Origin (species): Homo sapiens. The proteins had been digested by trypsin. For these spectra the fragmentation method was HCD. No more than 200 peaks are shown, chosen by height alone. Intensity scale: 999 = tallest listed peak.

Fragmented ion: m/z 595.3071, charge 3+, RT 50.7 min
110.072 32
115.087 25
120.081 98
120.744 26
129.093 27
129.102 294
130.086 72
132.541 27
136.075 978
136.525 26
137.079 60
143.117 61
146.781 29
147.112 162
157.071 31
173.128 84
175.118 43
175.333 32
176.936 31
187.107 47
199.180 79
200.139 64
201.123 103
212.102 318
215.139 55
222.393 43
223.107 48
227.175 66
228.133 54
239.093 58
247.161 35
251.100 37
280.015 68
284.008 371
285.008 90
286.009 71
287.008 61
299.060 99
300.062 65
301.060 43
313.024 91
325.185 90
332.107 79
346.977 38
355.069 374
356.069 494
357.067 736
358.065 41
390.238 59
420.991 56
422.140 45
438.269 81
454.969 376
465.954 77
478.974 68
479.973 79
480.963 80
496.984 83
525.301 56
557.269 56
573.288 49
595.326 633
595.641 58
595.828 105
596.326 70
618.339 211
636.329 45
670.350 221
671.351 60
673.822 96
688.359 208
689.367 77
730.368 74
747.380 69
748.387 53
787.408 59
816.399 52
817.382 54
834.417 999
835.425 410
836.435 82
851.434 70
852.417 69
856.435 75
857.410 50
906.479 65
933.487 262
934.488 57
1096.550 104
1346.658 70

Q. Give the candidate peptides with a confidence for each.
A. PNIISYYVSEDLKDK, high, 99%

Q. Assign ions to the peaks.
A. y1-H2O = 129.102; y1-NH3 = 130.086; imm Y = 136.075; imm Y+i = 137.079; y1 = 147.112; int IS-CO = 173.128; y3-NH3²⁺ = 187.107; int II-CO = 199.180; int NI-CO = 200.139; int IS = 201.123; b2 = 212.102; int SY-CO = 223.107; int II = 227.175; int NI = 228.133; int SY = 251.100; b3 = 325.185; int SED = 332.107; y3 = 390.238; b4 = 438.269; b5 = 525.301; y5 = 618.339; b6-H2O = 670.350; b6-H2O+i = 671.351; y11²⁺ = 673.822; b6 = 688.359; b6+i = 689.367; y12²⁺ = 730.368; y6 = 747.380; y6+i = 748.387; y7-H2O = 816.399; y7-NH3 = 817.382; y7 = 834.417; y7+i = 835.425; y7+2i = 836.435; b7 = 851.434; y8 = 933.487; y8+i = 934.488; y9 = 1096.550; y11 = 1346.658

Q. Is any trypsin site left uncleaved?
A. 1, on the C-terminal side of K13.

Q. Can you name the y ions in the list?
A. y1, y3, y5, y6, y7, y8, y9, y11 and y12.

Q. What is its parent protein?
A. Switch-associated protein 70 (SWAP70, Q9UH65), residues 236 to 250.

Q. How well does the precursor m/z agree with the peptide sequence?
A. Since the calculated m/z is 595.3086, the error works out to -2.5 ppm.